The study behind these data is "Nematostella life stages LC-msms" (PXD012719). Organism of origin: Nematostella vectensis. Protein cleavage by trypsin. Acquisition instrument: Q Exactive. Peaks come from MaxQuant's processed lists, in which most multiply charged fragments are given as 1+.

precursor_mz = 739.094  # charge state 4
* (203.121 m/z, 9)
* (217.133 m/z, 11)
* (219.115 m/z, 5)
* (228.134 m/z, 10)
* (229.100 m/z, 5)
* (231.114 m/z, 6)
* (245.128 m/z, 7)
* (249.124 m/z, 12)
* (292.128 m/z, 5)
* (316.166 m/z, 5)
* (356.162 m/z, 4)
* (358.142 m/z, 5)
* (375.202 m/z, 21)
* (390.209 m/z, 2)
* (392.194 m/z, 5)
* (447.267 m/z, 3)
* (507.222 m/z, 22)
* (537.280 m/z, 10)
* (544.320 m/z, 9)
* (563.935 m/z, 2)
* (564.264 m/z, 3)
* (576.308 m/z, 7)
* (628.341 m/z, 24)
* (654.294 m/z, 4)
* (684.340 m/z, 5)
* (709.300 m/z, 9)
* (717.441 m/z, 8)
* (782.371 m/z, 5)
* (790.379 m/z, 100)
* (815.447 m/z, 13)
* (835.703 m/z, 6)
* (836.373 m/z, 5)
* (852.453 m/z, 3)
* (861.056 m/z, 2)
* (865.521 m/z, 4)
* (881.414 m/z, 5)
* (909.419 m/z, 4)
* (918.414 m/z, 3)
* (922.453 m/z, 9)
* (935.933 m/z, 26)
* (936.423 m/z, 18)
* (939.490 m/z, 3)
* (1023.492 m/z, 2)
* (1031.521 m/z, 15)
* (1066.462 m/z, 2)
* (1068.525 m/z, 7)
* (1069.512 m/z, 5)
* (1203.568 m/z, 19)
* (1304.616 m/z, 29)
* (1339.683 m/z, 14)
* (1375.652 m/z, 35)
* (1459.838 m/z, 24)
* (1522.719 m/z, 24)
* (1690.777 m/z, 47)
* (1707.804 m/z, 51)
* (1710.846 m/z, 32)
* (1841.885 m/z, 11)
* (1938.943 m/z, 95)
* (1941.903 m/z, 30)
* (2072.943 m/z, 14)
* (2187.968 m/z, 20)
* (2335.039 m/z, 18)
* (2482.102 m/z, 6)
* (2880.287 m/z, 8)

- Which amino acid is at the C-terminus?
  Arginine (R)

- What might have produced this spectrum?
  1) NLFPFFDMAYQGFATGDTDRDAQAVR | very strong

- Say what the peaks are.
  544.320 y5; 815.447 y7; 1031.521 y9; 1203.568 y11; 1304.616 y12; 1375.652 y13; 1522.719 y14; 790.379 y15^2+; 1707.804 y16; 935.933 y17^2+; 1941.903 y18; 2072.943 y19; 2187.968 y20; 2335.039 y21; 2482.102 y22; 909.419 y24^3+; 228.134 b2; 375.202 b3; 881.414 b7; 1690.777 y16-NH3; 1066.462 b9-NH3; 217.133 int(FP-CO); 245.128 int(FP); 292.128 int(YQ); 392.194 int(FPF); 507.222 int(PFFD); 709.300 int(PFFDMA)

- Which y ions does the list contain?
  y5, y7, y9, y11, y12, y13, y14, y15, y16, y17, y18, y19, y20, y21, y22 and y24.

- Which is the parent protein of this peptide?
  Aspartate aminotransferase (NEMVEDRAFT_v1g86861, A7RMR5), residues 212 to 237.

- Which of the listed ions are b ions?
  b2, b3 and b7.